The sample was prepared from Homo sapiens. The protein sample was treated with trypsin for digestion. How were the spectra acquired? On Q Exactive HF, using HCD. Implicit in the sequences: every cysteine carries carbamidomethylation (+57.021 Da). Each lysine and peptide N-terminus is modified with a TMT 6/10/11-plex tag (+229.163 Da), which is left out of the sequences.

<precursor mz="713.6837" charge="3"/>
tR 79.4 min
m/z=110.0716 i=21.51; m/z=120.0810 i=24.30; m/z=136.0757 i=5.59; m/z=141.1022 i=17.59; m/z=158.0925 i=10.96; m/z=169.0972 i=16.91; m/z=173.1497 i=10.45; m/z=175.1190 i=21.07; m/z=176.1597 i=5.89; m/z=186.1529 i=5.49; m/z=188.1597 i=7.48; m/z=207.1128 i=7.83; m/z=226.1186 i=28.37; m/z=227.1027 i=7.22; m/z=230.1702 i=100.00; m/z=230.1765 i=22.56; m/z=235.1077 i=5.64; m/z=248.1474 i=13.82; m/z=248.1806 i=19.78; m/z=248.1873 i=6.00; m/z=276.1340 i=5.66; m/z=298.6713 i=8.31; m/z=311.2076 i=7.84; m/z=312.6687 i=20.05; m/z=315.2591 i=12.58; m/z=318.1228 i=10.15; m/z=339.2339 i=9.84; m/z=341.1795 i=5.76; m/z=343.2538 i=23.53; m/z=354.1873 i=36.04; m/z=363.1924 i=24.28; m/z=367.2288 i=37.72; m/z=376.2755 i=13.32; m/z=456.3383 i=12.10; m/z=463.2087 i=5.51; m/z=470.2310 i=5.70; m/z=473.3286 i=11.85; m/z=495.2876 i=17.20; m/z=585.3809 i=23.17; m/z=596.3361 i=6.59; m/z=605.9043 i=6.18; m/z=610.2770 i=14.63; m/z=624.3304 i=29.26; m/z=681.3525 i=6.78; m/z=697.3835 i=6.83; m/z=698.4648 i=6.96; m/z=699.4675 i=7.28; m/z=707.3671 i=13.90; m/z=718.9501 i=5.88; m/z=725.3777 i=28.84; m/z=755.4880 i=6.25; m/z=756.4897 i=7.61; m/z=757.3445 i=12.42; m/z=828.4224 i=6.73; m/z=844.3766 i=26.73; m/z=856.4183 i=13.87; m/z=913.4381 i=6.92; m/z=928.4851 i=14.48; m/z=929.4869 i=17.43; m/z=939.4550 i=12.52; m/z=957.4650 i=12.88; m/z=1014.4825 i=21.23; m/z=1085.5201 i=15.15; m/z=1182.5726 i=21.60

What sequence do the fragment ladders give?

The precursor ion (m/z 713.6837, charge 3+) has a neutral mass of 2138.029 Da.

Stepping through the y ions from the C-terminus, beginning from water plus a proton (19.018):
y1 175.1190: +156.1012 = R
y3 463.2087: +288.0897 = a gap, perhaps C(+57.02) + Q
y4 610.2770: +147.0683 = F
y5 757.3445: +147.0675 = F
y6 844.3766: +87.0321 = S
y8 1014.4825: +170.1059 = a gap, perhaps A + V, or G + L/I
y9 1085.5201: +71.0376 = A
Last y ion to MH+: 1053.52 = a gap (residues unknown)

Stepping through the b ions from the N-terminus, beginning from a proton (1.007):
b1 367.2288: +366.2215 = H with the terminal +229.16
b2 495.2876: +128.0588 = Q
b3 624.3304: +129.0428 = E
b4 725.3777: +101.0473 = T
b5 856.4183: +131.0406 = M
b6 957.4650: +101.0467 = T
b 1182.5726: +225.1076 = a gap, perhaps P + Q

From b 957.4650, y 1085.5201 and the neutral mass: 97.06 = P
From b 1182.5726, y 1014.4825 and the neutral mass: 57.01 = G
From b 1182.5726, y 844.3766 and the neutral mass: 113.09 = L/I

Combined: HQETMTPAGLSFF(288.0897 Da)R. These steps give only the mass of each gap. Any L could be I.

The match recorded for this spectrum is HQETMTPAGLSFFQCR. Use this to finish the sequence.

Gap 288.0897 -> QC(+57.02) (288.089)
Whole peptide: calculated 2138.024 Da, measured 2138.029.

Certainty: almost certain, 99%
Fragment ions:
Imm-H	110.0716
Imm-F	120.0810
int(PA-CO)	141.1022
y1-NH3	158.0925
int(PA)	169.0972
y1	175.1190
int(SF-CO)	207.1128
int(PAG)	226.1186
tag ion	230.1702
int(SF)	235.1077
b2++	248.1474
int(FQ)	276.1340
b3++	312.6687
y2-NH3	318.1228
a1	339.2339
b4-H2O++	354.1873
b4++	363.1924
b1	367.2288
y3	463.2087
b6-H2O++	470.2310
b2	495.2876
a3	596.3361
y4	610.2770
b3	624.3304
a4	697.3835
b4-H2O	707.3671
b4	725.3777
y5	757.3445
a5	828.4224
y6	844.3766
b5	856.4183
b6-H2O	939.4550
b6	957.4650
y8	1014.4825
y9	1085.5201
b9	1182.5726
Likely interfering peptide: LLELGPKPEVAQQTR (3+, m/z 713.10): b2 456.3383, b3 585.3809, b4 698.4648, b5 755.4880, y8 928.4851